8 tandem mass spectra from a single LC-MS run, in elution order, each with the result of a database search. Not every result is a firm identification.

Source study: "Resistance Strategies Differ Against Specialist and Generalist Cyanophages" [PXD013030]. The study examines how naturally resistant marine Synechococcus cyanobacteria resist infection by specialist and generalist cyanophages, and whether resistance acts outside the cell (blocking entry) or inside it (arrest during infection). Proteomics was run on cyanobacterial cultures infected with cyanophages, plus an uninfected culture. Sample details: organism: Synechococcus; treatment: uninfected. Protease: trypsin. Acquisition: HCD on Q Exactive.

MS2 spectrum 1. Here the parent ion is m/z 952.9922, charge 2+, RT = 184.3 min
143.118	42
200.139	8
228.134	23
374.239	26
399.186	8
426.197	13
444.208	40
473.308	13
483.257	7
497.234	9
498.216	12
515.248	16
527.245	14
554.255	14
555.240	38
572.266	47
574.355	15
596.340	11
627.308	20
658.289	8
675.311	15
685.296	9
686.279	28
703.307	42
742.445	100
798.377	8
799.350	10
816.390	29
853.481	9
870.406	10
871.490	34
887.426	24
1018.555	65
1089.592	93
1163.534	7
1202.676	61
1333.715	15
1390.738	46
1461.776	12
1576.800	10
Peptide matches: not identified
Measured neutral mass: 1903.970 Da

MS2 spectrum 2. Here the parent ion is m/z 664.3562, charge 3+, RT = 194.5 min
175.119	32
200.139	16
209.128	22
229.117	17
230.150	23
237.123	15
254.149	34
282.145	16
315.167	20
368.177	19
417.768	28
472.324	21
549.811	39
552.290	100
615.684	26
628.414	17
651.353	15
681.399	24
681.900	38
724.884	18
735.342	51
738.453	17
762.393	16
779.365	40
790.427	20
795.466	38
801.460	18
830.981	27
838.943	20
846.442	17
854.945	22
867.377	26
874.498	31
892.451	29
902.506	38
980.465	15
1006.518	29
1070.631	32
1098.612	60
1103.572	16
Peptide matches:
1) LMLNEALTPPFSSNVIDK picked at isotope +2 (confidence 45%)
Measured neutral mass: 1990.047 Da (M+2 peak)
Identified fragments: y7 at 762.393; y9 +PF at 1006.518; y10 +P at 1103.572; y10^2 at 552.290; y8-NH3 at 892.451

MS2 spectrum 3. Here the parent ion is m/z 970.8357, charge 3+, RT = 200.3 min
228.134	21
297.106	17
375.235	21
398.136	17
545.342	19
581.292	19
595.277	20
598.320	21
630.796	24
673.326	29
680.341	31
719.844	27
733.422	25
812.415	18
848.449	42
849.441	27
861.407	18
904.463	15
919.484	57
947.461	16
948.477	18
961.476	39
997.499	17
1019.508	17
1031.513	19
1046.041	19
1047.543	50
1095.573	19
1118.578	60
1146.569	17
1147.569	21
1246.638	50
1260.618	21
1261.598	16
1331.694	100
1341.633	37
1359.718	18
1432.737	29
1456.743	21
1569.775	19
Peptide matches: not identified
Measured neutral mass: 2909.485 Da

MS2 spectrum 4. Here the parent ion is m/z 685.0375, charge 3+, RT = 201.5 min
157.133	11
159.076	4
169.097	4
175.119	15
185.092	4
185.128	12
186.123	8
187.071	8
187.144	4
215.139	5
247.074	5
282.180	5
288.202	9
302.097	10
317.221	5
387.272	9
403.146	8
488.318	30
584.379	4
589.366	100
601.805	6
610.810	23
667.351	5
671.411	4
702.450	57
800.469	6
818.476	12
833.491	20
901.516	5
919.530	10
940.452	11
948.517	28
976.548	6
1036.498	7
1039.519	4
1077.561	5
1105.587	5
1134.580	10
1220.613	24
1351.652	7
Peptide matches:
1) LALK(cam)TSFTGEDMLTTVLR (confidence 65%)
2) (cam)-LALKTSFTGEDMLTTVLR (confidence 5%)
The doubt is over which residue is modified.
Measured neutral mass: 2052.091 Da
Identified fragments (top candidate): y1 +R at 175.119; y2 +L at 288.202; y3 +V at 387.272; y4 +T at 488.318; y5 +T at 589.366; y6 +L at 702.450; y7 +M at 833.491; y8 +D at 948.517; y9 +E at 1077.561; y10 +G at 1134.580; b2 +LA at 185.128; b5 +LK(cam)T at 584.379; b6 +S at 671.411; b7 +F at 818.476; b8 +T at 919.530; b9 +G at 976.548; b10 +E at 1105.587; b11 +D at 1220.613; b11^2 at 610.810; b12 +M at 1351.652; b7-H2O at 800.469; b8-H2O at 901.516; b11-H2O^2 at 601.805; a2 at 157.133; int. TG at 159.076; int. GE at 187.071; int. LT-CO at 187.144; int. LT at 215.139; int. DM at 247.074; int. GED at 302.097; int. TGED at 403.146

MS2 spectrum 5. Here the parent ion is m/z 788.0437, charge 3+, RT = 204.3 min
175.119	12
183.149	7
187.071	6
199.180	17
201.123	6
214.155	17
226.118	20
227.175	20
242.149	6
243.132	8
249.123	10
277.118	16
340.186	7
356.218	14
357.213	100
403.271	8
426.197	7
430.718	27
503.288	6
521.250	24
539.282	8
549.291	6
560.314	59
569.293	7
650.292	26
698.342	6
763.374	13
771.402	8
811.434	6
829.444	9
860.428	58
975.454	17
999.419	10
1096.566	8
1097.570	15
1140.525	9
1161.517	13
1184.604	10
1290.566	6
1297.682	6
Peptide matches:
1) LLEFPAGTLEEGEDPLESMQR picked at isotope +1 (confidence 90%)
Mods: none | Elemental formula: C102H161N25O37S | Measured neutral mass: 2361.109 Da (M+1 peak)
Identified fragments: y1 +R at 175.119; y4 +SMQ at 521.250; y5 +E at 650.292; y6 +L at 763.374; y7 +P at 860.428; y7^2 at 430.718; y8 +D at 975.454; y10 +GE at 1161.517; y11 +E at 1290.566; b2 +LL at 227.175; b3 +E at 356.218; b4 +F at 503.288; b8 at 829.444; b8-H2O at 811.434; a2 at 199.180; int. EG at 187.071; int. PAG at 226.118; int. LE at 243.132; int. EF-CO at 249.123; int. EF at 277.118; int. PLE at 340.186; int. PAGTLE at 569.293

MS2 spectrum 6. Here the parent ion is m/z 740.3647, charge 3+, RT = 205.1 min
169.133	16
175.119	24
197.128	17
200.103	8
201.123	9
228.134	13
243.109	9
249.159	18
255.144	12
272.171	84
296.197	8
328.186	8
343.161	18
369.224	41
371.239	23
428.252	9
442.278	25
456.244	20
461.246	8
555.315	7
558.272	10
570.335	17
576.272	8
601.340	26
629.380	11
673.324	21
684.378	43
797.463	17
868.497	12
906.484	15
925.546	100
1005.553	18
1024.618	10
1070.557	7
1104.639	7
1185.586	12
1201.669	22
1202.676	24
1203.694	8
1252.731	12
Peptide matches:
1) AAGMNLFQ(deam)TVDSDALNQAVPR (confidence 60%)
2) AAGMNLFQTVDSDALNQAVPR picked at isotope +1 (confidence 25%)
3) AAGMN(deam)LFQTVDSDALNQAVPR (confidence 5%)
Measured neutral mass: 2218.072 Da
Identified fragments (top candidate): y1 +R at 175.119; y2 +P at 272.171; y3 +V at 371.239; y4 +A at 442.278; y5 +Q at 570.335; y6 +N at 684.378; y7 +L at 797.463; y8 +A at 868.497; y10 +SD at 1070.557; y11 +D at 1185.586; b3 +AAG at 200.103; b6 +MNL at 558.272; y2-NH3 at 255.144

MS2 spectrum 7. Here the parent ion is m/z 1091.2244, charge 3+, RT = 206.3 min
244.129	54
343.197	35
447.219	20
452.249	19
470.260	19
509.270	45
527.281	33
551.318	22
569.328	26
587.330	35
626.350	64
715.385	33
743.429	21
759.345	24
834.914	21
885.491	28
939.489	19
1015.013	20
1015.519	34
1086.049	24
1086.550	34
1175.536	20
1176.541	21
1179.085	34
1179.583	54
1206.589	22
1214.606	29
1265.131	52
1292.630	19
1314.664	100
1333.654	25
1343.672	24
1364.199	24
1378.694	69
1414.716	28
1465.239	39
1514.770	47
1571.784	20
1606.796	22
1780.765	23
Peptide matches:
1) (cam)-SVVTTVVTAADAAGRFPSQNDLEAVQGNIQR (confidence 45%)
Measured neutral mass: 3270.651 Da
Identified fragments: y5 at 587.330; y6 +Q at 715.385; y8 +AV at 885.491; y14 at 1571.784; y15^2 +P at 834.914; y18^2 +GRF at 1015.013; y20^2 +AA at 1086.049; y22^2 +AD at 1179.085; y23^2 +A at 1214.606; y24^2 +T at 1265.131; y25^2 +V at 1314.664; y26^2 +V at 1364.199; y27^2 +T at 1414.716; y28^2 +T at 1465.239; y29^2 +V at 1514.770; b2 +(cam)-SV at 244.129; b3 +V at 343.197; b7 at 743.429; b20^2 at 1015.519; b5-H2O at 527.281; b6-H2O at 626.350; y20^2+i at 1086.550; y22^2+i at 1179.583

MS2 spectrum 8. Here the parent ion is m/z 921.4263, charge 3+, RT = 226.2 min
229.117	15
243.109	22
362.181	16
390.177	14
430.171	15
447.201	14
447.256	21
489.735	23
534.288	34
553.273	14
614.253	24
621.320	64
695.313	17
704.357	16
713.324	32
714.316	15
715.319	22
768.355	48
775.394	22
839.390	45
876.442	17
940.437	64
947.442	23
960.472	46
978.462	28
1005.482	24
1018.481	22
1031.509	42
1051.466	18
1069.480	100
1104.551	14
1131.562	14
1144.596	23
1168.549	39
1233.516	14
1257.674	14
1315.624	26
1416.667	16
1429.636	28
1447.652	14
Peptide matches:
1) AGNFGPSVW(ox)DEGLTFVETAM(ox)SSGGSVK (confidence 65%)
Measured neutral mass: 2761.257 Da
Identified fragments: y5 at 447.256; y6 +S at 534.288; y7 +S at 621.320; y8 +M(ox) at 768.355; y9 +A at 839.390; y10 +T at 940.437; y11 +E at 1069.480; y12 +V at 1168.549; y13 +F at 1315.624; y14 +T at 1416.667; b3 +AGN at 243.109; b4 +F at 390.177; b5 +G at 447.201; b12 at 1233.516; b14 +LT at 1447.652; y8-CH4SO at 704.357; y9-CH4SO at 775.394; y10-CH4SO at 876.442; y11-CH4SO at 1005.482; y11-H2O at 1051.466; y12-CH4SO at 1104.551; b5-NH3 at 430.171; b7-NH3 at 614.253; b8-NH3 at 713.324; b14-H2O at 1429.636; a4 at 362.181; int. VE at 229.117